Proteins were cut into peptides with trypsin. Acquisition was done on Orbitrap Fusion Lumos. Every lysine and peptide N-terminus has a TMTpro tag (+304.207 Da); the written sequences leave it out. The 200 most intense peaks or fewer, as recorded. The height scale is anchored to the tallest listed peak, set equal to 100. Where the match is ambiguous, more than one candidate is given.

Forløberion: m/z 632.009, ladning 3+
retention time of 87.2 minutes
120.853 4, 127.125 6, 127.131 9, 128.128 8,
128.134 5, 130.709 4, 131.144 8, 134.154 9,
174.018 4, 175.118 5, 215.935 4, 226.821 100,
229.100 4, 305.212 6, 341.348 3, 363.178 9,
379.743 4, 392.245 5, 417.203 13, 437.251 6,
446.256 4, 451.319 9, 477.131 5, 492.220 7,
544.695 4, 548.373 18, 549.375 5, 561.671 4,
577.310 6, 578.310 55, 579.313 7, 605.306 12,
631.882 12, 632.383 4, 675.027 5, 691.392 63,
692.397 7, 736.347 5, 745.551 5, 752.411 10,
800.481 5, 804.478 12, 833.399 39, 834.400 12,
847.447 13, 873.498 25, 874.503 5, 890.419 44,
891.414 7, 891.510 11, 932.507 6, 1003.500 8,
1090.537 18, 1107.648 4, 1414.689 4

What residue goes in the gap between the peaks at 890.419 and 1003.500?
gap=113.081; residue=leucine or isoleucine (L/I); residue mass=113.084

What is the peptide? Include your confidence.
SADLISIGPMLQ[+0.9840]GMR (prob. 99%)

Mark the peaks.
175.118: y1 | 363.178: y3 | 492.220: y4 | 605.306: y5 | 736.347: y6 | 833.399: y7 | 417.203: y7^2+ | 890.419: y8 | 1003.500: y9 | 1090.537: y10 | 392.245: b1 | 578.310: b3 | 691.392: b4 | 804.478: b5 | 891.510: b6 | 873.498: b6-18 | 229.100: int PM | 305.212: cleaved tag | 127.125: tag reporter | 127.131: tag reporter | 128.128: tag reporter | 128.134: tag reporter | 131.144: tag reporter | 134.154: tag reporter | 579.313: b3 M+1 | 692.397: b4 M+1 | 834.400: y7 M+1 | 874.503: b6-18 M+1 | 891.414: y8 M+1

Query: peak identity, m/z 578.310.
What appears at m/z 578.310 is b3, namely the first 3 residues (SAD), charge 1+.